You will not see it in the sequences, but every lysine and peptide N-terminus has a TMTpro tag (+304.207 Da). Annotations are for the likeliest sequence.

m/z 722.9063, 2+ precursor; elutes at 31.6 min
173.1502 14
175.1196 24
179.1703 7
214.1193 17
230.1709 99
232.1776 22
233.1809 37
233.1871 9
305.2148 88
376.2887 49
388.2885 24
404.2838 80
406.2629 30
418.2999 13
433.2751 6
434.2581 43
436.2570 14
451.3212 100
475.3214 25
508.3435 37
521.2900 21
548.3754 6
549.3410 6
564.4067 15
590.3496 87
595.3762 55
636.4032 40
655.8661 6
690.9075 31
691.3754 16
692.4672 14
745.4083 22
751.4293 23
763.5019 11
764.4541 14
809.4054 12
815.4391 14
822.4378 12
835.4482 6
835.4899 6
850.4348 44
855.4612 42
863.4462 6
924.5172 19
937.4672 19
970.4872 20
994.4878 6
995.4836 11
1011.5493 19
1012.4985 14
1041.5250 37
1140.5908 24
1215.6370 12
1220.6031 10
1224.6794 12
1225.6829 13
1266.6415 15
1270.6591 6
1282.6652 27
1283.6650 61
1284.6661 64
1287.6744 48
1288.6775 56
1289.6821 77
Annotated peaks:
ion	m/z
y1	451.32
y2	508.34
y3	595.38
y5	855.46
y6	970.49
y7	1041.53
b1	404.28
b2	475.32
b3	590.35
b5	850.43
b6	937.47
b7	994.49
a1	376.29
a5	822.44
whole tag	305.21
Candidate sequences:
1. VADMESGK (prob. 99%)
Molecular formula: C49[13C]14H107N11[15N]4O20S
Share of listed intensity explained: 39%
Cleavages seen: 6 of 7
From protein: Meiosis regulator and mRNA stability factor 1 (Marf1, Q8BJ34)
Observed mass: 1443.798 Da
Order not fixed by the main ion series: M4-E5

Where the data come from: organism=Mus musculus. Sample details: run type: fraction series; material: liver; fraction: 31. Protein cleavage by trypsin. Spectra from Orbitrap Exploris 480, fragmentation method HCD.